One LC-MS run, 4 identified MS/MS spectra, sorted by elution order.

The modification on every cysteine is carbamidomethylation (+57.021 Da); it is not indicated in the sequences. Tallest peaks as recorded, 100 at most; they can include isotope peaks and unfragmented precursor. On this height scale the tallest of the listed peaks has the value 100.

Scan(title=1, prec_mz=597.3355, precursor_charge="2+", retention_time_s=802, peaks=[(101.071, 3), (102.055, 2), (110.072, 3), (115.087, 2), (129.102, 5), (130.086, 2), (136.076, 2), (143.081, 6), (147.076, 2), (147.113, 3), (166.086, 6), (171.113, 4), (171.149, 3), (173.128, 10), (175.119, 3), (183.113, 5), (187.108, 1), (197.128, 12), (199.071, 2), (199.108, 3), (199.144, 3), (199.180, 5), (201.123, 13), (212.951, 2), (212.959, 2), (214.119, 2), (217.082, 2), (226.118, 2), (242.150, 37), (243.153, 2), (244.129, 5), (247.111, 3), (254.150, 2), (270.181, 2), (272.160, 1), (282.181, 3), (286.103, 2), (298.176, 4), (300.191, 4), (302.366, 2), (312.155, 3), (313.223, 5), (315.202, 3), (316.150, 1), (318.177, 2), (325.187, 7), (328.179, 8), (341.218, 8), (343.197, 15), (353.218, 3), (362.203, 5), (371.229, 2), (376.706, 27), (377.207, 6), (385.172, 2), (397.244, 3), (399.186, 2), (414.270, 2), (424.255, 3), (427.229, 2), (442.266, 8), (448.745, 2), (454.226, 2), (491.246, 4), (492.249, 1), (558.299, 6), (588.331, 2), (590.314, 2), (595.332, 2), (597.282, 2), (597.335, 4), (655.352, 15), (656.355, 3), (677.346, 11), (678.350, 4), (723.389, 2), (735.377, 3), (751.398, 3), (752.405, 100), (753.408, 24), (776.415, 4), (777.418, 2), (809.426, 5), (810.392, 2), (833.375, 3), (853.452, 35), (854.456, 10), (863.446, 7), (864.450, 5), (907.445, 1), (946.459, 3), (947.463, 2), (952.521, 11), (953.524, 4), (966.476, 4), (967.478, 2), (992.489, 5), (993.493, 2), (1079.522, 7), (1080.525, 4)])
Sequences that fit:
* AAVVTPPPSQAR 99%
Labelled peaks:
175.119,y1+
558.299,y5+
655.352,y6+
328.179,y6++
752.405,y7+
376.706,y7++
853.452,y8+
427.229,y8++
952.521,y9+
143.081,b2+
242.150,b3+
341.218,b4+
442.266,b5+
735.377,y7-NH3+
424.255,b5-H2O+
115.087,a2+
313.223,a4+
414.270,a5+
588.331,prec-H2O++
597.335,prec++
171.113,int AV
171.149,int VV-CO
173.128,int VT-CO
183.113,int VT-H2O
199.108,int TP
199.144,int VV
201.123,int VT
270.181,int AVV
282.181,int VVT-H2O
298.176,int VTP
300.191,int VVT
371.229,int AVVT
397.244,int VVTP
101.071,Imm-Q
243.153,b3+ M+1
377.207,y7++ M+1
656.355,y6+ M+1
753.408,y7+ M+1
854.456,y8+ M+1
953.524,y9+ M+1

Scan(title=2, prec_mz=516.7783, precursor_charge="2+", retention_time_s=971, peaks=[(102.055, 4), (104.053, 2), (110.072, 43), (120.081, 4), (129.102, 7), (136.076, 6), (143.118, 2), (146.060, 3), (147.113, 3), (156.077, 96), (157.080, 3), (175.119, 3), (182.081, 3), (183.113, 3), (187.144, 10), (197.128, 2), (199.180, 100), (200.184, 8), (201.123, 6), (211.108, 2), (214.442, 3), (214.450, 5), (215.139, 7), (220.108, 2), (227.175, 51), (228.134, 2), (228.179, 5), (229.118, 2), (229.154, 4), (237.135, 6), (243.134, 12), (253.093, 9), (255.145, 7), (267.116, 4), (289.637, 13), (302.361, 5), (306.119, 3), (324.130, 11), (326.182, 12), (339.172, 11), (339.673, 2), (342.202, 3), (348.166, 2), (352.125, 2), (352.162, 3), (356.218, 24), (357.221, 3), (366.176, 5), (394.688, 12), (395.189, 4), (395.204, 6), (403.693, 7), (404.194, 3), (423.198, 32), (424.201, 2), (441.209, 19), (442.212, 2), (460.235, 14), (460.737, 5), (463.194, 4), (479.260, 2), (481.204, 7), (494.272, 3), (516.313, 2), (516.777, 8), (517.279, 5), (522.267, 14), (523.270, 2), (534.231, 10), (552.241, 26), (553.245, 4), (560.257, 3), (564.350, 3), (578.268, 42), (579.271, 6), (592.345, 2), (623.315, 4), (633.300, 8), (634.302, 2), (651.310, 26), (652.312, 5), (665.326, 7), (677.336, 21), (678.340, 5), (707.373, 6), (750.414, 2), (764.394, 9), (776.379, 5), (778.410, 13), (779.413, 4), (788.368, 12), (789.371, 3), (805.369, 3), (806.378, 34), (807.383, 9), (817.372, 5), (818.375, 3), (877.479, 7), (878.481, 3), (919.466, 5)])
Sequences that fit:
* LLEVHDAVH 99%
Labelled peaks:
156.077,y1+
255.145,y2+
326.182,y3+
441.209,y4+
578.268,y5+
289.637,y5++
677.336,y6+
339.172,y6++
806.378,y7+
403.693,y7++
919.466,y8+
460.235,y8++
227.175,b2+
356.218,b3+
592.345,b5+
707.373,b6+
778.410,b7+
877.479,b8+
237.135,y2-H2O+
423.198,y4-H2O+
560.257,y5-H2O+
788.368,y7-H2O+
394.688,y7-H2O++
199.180,a2+
564.350,a5+
750.414,a7+
516.777,prec++
201.123,int EV-CO
211.108,int EV-H2O
215.139,int LE-CO
229.118,int EV
243.134,int LE
253.093,int HD
324.130,int HDA
342.202,int LEV
348.166,int EVH-H2O
352.162,int VHD
366.176,int EVH
479.260,int LEVH
481.204,int EVHD
102.055,Imm-E
110.072,Imm-H
157.080,y1+ M+1
200.184,a2+ M+1
228.179,b2+ M+1
339.673,y6++ M+1
357.221,b3+ M+1
395.189,y7-H2O++ M+1
404.194,y7++ M+1
424.201,y4-H2O+ M+1
442.212,y4+ M+1
460.737,y8++ M+1
517.279,prec++ M+1
579.271,y5+ M+1
678.340,y6+ M+1
779.413,b7+ M+1
789.371,y7-H2O+ M+1
807.383,y7+ M+1
878.481,b8+ M+1

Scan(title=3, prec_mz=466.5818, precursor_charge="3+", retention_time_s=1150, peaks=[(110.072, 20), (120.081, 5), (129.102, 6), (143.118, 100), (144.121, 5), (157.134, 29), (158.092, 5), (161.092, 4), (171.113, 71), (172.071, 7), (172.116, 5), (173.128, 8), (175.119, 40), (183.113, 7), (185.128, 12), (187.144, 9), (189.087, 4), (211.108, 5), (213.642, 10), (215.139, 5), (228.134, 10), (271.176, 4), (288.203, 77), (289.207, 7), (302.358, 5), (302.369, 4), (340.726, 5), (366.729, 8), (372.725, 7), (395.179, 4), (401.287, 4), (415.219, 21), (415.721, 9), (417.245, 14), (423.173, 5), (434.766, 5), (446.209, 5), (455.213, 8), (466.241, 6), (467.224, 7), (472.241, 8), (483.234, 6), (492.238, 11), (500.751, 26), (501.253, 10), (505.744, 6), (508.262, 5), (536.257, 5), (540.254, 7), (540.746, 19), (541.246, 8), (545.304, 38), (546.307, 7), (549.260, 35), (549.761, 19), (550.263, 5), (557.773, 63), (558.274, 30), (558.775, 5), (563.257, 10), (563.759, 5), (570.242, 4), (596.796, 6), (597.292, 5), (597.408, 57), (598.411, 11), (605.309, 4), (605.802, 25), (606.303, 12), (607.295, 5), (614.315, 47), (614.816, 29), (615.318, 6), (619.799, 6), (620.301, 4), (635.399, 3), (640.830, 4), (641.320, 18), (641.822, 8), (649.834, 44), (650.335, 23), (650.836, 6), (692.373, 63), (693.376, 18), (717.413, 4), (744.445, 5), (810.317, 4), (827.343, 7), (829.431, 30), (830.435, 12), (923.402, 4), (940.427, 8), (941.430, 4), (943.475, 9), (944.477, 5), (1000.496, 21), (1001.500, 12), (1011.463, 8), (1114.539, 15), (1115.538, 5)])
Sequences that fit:
* VALNGNHFQEIR 99%
Labelled peaks:
175.119,y1+
288.203,y2+
417.245,y3+
545.304,y4+
692.373,y5+
829.431,y6+
415.219,y6++
943.475,y7+
472.241,y7++
1000.496,y8+
500.751,y8++
1114.539,y9+
557.773,y9++
614.315,y10++
649.834,y11++
171.113,b2+
158.092,y1-NH3+
271.176,y2-NH3+
492.238,y8-NH3++
549.260,y9-NH3++
605.309,y10-H2O++
605.802,y10-NH3++
640.830,y11-H2O++
641.320,y11-NH3++
143.118,a2+
157.134,int AL-CO
172.071,int NG
185.128,int AL
228.134,int LN
423.173,int NGNH
110.072,Imm-H
120.081,Imm-F
144.121,a2+ M+1
172.116,b2+ M+1
289.207,y2+ M+1
415.721,y6++ M+1
501.253,y8++ M+1
546.307,y4+ M+1
549.761,y9-NH3++ M+1
550.263,y9-NH3++ M+2
558.274,y9++ M+1
558.775,y9++ M+2
606.303,y10-NH3++ M+1
614.816,y10++ M+1
615.318,y10++ M+2
641.822,y11-NH3++ M+1
650.335,y11++ M+1
650.836,y11++ M+2
693.376,y5+ M+1
830.435,y6+ M+1
944.477,y7+ M+1
1001.500,y8+ M+1
1115.538,y9+ M+1

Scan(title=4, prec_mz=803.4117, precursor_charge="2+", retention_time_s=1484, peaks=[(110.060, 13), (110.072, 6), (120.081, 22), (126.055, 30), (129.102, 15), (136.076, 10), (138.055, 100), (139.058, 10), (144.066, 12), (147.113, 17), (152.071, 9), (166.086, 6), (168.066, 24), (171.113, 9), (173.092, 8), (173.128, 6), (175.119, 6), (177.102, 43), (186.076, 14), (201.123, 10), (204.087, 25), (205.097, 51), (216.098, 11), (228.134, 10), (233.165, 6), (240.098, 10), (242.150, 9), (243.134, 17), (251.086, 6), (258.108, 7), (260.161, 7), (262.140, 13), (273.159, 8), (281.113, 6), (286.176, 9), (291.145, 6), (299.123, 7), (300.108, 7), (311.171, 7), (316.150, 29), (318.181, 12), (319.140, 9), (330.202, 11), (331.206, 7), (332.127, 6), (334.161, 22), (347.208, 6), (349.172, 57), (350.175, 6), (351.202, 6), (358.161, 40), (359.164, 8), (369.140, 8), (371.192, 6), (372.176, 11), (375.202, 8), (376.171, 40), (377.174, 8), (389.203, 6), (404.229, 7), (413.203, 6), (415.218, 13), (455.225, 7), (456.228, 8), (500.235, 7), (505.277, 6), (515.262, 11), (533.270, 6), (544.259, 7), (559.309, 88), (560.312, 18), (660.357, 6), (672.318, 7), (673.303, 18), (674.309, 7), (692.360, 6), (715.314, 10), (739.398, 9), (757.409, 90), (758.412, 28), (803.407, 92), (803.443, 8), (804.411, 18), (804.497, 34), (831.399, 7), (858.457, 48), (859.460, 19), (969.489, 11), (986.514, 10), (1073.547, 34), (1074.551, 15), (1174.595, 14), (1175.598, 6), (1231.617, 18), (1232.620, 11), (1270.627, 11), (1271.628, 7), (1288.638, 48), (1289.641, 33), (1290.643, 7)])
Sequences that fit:
* GFIGGTSQTPTPISDK 99%
Labelled peaks:
147.113,y1+
262.140,y2+
349.172,y3+
559.309,y5+
660.357,y6+
757.409,y7+
858.457,y8+
986.514,y9+
1073.547,y10+
1174.595,y11+
1231.617,y12+
1288.638,y13+
205.097,b2+
318.181,b3+
375.202,b4+
533.270,b6+
129.102,y1-H2O+
739.398,y7-H2O+
969.489,y9-NH3+
1270.627,y13-H2O+
692.360,y14-H2O++
515.262,b6-H2O+
831.399,b9-H2O+
177.102,a2+
347.208,a4+
505.277,a6+
803.407,prec++
171.113,int IG
173.128,int IS-CO
201.123,int IS
216.098,int SQ
228.134,int IGG
316.150,int ISD
413.203,int PISD
120.081,Imm-F
350.175,y3+ M+1
560.312,y5+ M+1
758.412,y7+ M+1
859.460,y8+ M+1
1074.551,y10+ M+1
1175.598,y11+ M+1
1232.620,y12+ M+1
1271.628,y13-H2O+ M+1
1289.641,y13+ M+1
1290.643,y13+ M+2

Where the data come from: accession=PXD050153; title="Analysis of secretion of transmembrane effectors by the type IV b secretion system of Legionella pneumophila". Sample from Legionella pneumophila. The proteins had been digested by trypsin. How were the spectra acquired? On Q Exactive, using HCD.